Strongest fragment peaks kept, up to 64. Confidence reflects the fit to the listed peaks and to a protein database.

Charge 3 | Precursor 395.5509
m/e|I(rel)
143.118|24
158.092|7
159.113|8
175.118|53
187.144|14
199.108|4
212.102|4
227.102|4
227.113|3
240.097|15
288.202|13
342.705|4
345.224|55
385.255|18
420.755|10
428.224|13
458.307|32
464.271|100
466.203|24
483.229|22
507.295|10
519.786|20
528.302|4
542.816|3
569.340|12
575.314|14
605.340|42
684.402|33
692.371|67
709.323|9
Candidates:
  EQSRPELGIR (prob. 99%)
Matched intensity: 62%
Residues whose order the peaks leave open: P5-E6
Matched peaks:
y1-NH3	158.092
y1	175.118
internal PE-CO	199.108
internal PE	227.102
b2-H2O	240.097
y2	288.202
y6++	342.705
y3	345.224
y7++	420.755
y4	458.307
y8++	464.271
b4-H2O	483.229
y9-NH3++	519.786
y9++	528.302
y5-H2O	569.340
y6	684.402
b6-H2O	709.323

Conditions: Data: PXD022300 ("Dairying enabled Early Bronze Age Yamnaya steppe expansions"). The sample: organism: Homo sapiens; material: dental calculus (ancient). Digestion was done with trypsin. The spectra were recorded on Q Exactive HF.